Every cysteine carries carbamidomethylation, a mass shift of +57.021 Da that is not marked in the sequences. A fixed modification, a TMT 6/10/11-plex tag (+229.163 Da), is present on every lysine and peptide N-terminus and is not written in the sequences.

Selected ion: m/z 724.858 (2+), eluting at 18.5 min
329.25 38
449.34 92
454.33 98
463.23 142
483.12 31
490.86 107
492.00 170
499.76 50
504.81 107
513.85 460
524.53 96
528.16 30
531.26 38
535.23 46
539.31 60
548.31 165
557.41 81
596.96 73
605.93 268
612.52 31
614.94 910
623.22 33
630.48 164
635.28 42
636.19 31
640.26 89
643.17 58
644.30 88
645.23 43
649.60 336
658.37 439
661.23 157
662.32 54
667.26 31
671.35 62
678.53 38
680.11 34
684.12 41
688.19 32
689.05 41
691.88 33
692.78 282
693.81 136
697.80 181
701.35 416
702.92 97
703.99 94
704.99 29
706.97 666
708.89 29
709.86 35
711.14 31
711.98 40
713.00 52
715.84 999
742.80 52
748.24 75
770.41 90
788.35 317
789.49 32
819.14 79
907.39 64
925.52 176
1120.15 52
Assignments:
661.23 y6
748.24 y7 +S
329.25 b1 +V
531.26 b3 +TT
630.48 b4 +V
701.35 b5 +A
788.35 b6 +S
925.52 b7 +H
463.23 b7 2+
513.85 b8 2+ +T
557.41 b9 2+ +S
614.94 b10 2+ +D
658.37 b11 2+ +S
643.17 y6-H2O
612.52 b4-H2O
770.41 b6-H2O
907.39 b7-H2O
715.84 precursor-H2O 2+
662.32 y6 isotope
789.49 b6 isotope
ID: VTTVASHTSDSD (very high)
Mods: only the fixed ones
Calculated monoisotopic mass: 1447.6994 Da
Intensity explained: 53%
Neutral mass: 1447.701 Da
Cleavage: one end was not made by the enzyme

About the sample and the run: Source organism: Homo sapiens. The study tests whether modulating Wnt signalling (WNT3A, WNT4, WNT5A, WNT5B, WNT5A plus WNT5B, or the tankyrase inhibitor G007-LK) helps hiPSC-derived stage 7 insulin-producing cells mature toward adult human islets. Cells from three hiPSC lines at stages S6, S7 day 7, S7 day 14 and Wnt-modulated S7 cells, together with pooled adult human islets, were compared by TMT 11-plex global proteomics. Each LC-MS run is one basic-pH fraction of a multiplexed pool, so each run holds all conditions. The sample: run type: fraction series; material: hiPSC-derived pancreatic endocrine cells and adult pancreatic islets (mixed in TMT pool); extract: basic pH reversed-phase peptide fraction. Protease: trypsin. Acquisition: CID on Orbitrap Fusion. Fragment m/z values are accurate only to about 0.5.